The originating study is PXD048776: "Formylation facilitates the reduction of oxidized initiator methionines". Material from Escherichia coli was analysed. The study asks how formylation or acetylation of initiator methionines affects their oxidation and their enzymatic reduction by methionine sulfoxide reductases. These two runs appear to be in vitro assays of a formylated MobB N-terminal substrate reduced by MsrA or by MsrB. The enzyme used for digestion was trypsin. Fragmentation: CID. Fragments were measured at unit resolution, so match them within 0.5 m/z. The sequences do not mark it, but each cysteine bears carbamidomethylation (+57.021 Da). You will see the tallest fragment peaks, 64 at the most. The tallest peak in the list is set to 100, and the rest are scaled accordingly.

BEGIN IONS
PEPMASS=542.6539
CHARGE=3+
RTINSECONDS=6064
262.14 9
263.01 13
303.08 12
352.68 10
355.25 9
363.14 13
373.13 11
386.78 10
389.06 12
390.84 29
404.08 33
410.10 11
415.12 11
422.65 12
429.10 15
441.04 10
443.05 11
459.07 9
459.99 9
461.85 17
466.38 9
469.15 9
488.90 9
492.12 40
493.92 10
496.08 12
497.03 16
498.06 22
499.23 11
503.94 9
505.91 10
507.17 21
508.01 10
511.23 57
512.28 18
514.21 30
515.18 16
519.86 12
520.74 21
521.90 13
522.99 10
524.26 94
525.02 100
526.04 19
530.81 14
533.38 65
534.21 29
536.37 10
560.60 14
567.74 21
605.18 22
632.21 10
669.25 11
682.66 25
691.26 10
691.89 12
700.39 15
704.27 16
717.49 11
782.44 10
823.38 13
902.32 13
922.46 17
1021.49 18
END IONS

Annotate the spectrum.
262.14 y2 +SR | 363.14 y3 +T | 492.12 y4 +E | 605.18 y5 +I | 303.08 y5(2+) | 704.27 y6 +V | 507.17 y9(2+) +PLV | 700.39 y13(2+) | 823.38 b8 | 922.46 b9 +V | 461.85 b9(2+) | 1021.49 b10 +V | 511.23 b10(2+) | 567.74 b11(2+) +I | 632.21 b12(2+) +E | 717.49 b14-H2O(2+)

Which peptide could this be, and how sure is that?
  LLASDIPLVVIETSR (prob. 99%)

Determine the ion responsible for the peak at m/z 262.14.
m/z 262.14: y2, the last 2 residues (SR), charge 1+.

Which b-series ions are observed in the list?
b8, b9, b10, b11 and b12.